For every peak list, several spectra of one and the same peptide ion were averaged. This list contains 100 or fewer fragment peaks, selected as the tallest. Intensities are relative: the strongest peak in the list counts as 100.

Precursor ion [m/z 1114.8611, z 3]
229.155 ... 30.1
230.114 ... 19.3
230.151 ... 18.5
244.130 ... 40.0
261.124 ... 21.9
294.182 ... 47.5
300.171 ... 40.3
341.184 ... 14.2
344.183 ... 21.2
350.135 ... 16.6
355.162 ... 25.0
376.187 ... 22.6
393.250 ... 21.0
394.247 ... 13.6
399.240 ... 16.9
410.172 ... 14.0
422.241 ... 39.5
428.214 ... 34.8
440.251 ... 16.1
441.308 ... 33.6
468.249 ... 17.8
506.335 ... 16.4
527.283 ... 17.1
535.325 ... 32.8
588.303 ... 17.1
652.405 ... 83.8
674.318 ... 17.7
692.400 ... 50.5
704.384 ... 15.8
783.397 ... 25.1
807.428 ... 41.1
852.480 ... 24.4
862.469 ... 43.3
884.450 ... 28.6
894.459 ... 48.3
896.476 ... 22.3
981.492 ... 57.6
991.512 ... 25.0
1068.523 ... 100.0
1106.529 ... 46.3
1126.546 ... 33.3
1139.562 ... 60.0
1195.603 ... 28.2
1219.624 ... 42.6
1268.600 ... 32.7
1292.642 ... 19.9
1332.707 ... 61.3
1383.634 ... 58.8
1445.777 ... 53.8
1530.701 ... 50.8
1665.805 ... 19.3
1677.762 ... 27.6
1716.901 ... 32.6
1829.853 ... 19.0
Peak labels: 294.182 is y2 | 350.135 is internal EGY | 355.162 is internal PEQ | 393.250 is y3 | 410.172 is internal FFD | 468.249 is internal PEQL | 506.335 is y4 | 692.400 is y6 | 807.428 is y7 | 894.459 is y8 | 981.492 is y9 | 1068.523 is y10 | 1139.562 is y11 | 1268.600 is y12 | 1383.634 is y13 | 1530.701 is y14 | 1665.805 is b15 | 1677.762 is y15
Rank 1: LTKPEQLTGFNSEGYFFDEASSSN[+0.9840]GELVFK
Match confidence: fairly confident
Other candidates: n/a
Modified residues: deamidation on N24; Explained intensity: 40%; Order taken from the database: L1-Y15, G25-E26, F29-K30

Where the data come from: This sample is of Escherichia coli origin. Fragmentation method: HCD.